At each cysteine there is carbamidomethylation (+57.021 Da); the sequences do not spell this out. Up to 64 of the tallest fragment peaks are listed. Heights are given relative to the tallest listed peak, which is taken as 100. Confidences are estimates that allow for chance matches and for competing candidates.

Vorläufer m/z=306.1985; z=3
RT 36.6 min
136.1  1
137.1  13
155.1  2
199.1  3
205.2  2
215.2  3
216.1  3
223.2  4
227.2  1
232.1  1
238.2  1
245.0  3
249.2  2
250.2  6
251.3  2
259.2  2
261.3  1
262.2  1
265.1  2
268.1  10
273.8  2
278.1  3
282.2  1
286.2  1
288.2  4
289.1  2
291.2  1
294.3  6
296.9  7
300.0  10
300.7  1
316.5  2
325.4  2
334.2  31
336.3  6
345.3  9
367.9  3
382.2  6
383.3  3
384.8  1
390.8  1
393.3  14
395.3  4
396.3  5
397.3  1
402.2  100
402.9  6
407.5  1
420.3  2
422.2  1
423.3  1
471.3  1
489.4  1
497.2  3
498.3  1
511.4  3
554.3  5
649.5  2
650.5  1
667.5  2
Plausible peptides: {"LK[+8.0142]LGDNIK[+8.0142]": 0.99}
PTMs: a heavy SILAC label on K2 and a heavy SILAC label on K8
Formula: C28[13C]12H73N7[15N]4O12
Theoretical neutral mass: 915.5724 Da
Error: +1.4 ppm
Matched intensity: 61%
Backbone bonds with an ion: 6 of 7
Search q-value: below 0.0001
Species: Staphylococcus aureus
Order not shown by the fragments: N6-I7
Ions assigned:
* 137.1 = y1-H2O
* 155.1 = y1
* 268.1 = y2 or b5²⁺
* 334.2 = y6²⁺
* 345.3 = b3-H2O
* 382.2 = y3
* 393.3 = y7-H2O²⁺
* 402.2 = y7²⁺
* 420.3 = b4
* 497.2 = y4
* 498.3 = y4 iso1
* 554.3 = y5
* 667.5 = y6

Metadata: This one is from Staphylococcus aureus subsp. aureus str. Newman. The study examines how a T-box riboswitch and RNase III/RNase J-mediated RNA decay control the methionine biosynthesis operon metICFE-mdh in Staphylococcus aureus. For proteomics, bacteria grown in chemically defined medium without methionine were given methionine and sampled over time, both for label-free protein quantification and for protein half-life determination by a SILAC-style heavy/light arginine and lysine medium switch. The protein sample was treated with trypsin for digestion. Fragmentation | CID. Fragment m/z values are accurate only to about 0.5.